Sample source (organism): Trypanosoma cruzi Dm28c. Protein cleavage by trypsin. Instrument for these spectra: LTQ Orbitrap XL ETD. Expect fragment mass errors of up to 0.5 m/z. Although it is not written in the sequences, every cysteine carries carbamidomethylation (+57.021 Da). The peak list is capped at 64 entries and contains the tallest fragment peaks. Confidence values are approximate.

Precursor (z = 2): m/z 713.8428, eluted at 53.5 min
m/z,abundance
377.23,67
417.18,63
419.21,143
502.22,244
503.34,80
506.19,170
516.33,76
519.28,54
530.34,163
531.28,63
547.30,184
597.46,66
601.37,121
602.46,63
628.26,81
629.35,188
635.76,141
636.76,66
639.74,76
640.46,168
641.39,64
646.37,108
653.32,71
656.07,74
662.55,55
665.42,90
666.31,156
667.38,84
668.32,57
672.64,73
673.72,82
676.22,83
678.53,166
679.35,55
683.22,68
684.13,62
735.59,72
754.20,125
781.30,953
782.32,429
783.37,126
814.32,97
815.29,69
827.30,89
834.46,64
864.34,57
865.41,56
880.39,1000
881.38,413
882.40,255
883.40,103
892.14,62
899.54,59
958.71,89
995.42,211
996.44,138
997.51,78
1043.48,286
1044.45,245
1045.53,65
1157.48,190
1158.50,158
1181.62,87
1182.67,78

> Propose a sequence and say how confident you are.
VGLNYVS(fo)CSPFR
Conf.: good, 85%

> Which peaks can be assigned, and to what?
419.21 y3 +PFR, 506.19 y4 +S, 666.31 y5 +C, 781.30 y6 +S(fo), 880.39 y7 +V, 1043.48 y8 +Y, 1157.48 y9 +N, 635.76 y10^2+ +L, 547.30 b5, 646.37 b6 +V, 530.34 b5-17, 628.26 b6-18, 629.35 b6-17, 519.28 a5, 531.28 b5-17 iso1, 667.38 y5 iso1, 782.32 y6 iso1, 881.38 y7 iso1, 1158.50 y9 iso1